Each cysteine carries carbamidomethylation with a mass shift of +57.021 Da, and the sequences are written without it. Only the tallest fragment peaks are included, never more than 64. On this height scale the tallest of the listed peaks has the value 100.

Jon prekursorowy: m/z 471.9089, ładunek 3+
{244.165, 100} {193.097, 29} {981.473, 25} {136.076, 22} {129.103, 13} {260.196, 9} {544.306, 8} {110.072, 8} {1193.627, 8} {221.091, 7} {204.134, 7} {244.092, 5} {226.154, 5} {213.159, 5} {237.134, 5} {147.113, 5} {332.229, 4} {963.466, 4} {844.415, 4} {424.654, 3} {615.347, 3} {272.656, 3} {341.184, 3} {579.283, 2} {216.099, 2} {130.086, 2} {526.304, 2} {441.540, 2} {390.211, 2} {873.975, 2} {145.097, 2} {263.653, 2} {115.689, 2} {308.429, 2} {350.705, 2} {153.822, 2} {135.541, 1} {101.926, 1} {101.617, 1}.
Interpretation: GYIVHNDAPDKGK
Certainty: 99%
Close rivals: -
Molecular formula: C62H96N18O20; Explained intensity: 53%; Cleavages seen: 8 of 12; Measured neutral mass: 1412.705 Da
Fragment matches: immonium H (110.072); y1-H2O (129.103); y1-NH3 (130.086); immonium Y (136.076); y1 (147.113); a2 (193.097); y2 (204.134); internal-IV (213.159); b2 (221.091); internal-VH (237.134); y5-H2O^2 (263.653); y5^2 (272.656); y3 (332.229); internal-PDK (341.184); y5 (544.306); y6 (615.347); y8 (844.415); y9-H2O (963.466); y9 (981.473); y11 (1193.627)

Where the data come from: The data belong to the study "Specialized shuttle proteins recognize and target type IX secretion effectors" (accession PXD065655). The analysed material came from Flavobacterium johnsoniae. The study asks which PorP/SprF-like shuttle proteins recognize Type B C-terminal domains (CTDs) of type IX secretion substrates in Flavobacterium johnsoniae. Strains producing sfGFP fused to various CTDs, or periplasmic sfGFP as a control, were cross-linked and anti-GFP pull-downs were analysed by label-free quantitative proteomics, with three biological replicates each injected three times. Sample conditions: strain: CJ1827 (streptomycin-resistant derivative of ATCC 17061); material: cell lysate; medium: Casitone Yeast Extract (CYE); extract: anti-GFP co-immunoprecipitation after DSSO cross-linking. The digestion used trypsin. Data acquired on Q Exactive Plus. Multiply charged fragments may be listed at their singly charged m/z, since the data were charge-deconvoluted.